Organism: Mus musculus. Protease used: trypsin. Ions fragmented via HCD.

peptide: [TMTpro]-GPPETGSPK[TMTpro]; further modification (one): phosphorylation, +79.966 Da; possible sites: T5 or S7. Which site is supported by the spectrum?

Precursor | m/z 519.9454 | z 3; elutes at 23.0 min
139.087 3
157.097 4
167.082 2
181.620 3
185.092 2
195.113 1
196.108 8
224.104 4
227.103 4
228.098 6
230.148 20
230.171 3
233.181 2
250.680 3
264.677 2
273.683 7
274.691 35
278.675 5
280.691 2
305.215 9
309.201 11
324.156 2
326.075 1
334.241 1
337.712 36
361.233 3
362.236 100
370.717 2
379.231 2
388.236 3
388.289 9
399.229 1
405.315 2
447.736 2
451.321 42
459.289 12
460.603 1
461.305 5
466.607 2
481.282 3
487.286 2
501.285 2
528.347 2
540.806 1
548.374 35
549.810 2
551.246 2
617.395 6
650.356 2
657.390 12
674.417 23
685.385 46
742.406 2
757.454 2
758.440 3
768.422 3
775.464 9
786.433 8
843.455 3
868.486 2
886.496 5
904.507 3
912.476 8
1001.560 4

The modification is placed on S7, which gives [TMTpro]-GPPETGS[Phospho]PK[TMTpro]. S7 fits b5 at 786.433 and b6 at 843.455; the alternative, T5, fails to.

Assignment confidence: secure, 99%
Ion assignments: PP internal at 195.113 | PE internal at 227.103 | y2++ at 274.691 | cleaved tag at 305.215 | y3-H3PO4++ at 309.201 | PPE internal at 324.156 | TGS[Phospho] internal at 326.075 | a1 at 334.241 | y4-H3PO4++ at 337.712 | b1 at 362.236 | y5-H3PO4++ at 388.236 | y1 at 451.321 | b2 at 459.289 | precursor-H3PO4+++ at 487.286 | y7-H3PO4++ at 501.285 | a3 at 528.347 | y2 at 548.374 | y8-H3PO4++ at 549.810 | y3-H3PO4 at 617.395 | a4 at 657.390 | y4-H3PO4 at 674.417 | b4 at 685.385 | a5 at 758.440 | b5-H2O at 768.422 | y5-H3PO4 at 775.464 | b5 at 786.433 | b6 at 843.455 | y6-H3PO4 at 904.507 | b7-H3PO4 at 912.476 | y7-H3PO4 at 1001.560